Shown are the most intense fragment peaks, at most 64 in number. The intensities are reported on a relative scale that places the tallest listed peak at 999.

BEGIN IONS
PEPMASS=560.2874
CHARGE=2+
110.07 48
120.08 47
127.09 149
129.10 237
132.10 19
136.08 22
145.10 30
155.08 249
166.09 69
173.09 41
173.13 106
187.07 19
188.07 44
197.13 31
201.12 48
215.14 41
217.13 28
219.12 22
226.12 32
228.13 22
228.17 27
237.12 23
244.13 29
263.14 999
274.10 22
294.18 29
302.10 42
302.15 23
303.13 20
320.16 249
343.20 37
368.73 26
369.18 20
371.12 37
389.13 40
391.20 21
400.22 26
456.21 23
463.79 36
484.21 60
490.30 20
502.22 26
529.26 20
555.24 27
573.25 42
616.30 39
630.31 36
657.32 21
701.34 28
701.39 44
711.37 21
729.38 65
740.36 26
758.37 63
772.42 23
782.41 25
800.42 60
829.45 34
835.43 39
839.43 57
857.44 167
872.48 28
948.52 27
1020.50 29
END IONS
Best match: VKDGESLAGPF, secure
Mass error: -0.5 ppm | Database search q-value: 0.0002 | Observed mass: 1118.560 Da | Cleavage: one end was not made by the enzyme | Stretches of unproven order: none
Peak labels:
y1 166.09
y2 263.14
y3 320.16
y4 391.20
y10 1020.50
b2 228.17
b3 343.20
b4 400.22
b5 529.26
b6 616.30
b7 729.38
b8 800.42
b9 857.44
y3-H2O 302.15
b7-H2O 711.37
b8-H2O 782.41
b9-H2O 839.43
a7 701.39
a8 772.42
a9 829.45
int. GP-CO 127.09
int. GP 155.08
int. SL-CO 173.13
int. GE 187.07
int. SL 201.12
int. AGP 226.12
int. KD 244.13
int. GES 274.10
int. DGE 302.10
int. DGES 389.13
imm F 120.08

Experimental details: The sample was taken from Caenorhabditis elegans. Experimental condition: strain: syp-4::ha(ie29); gfp::cosa-1(meIs8); genotype: HA-tagged SYP-4, GFP-tagged COSA-1; material: meiotic nuclei from germline; time: young adult (48 hours after L1); medium: peptone-enriched nematode growth medium with E. coli OP50; treatment: bait: anti-HA antibody (SYP-4::HA); extract: anti-HA immunoprecipitation, in-gel digestion. The proteins had been digested by chymotrypsin.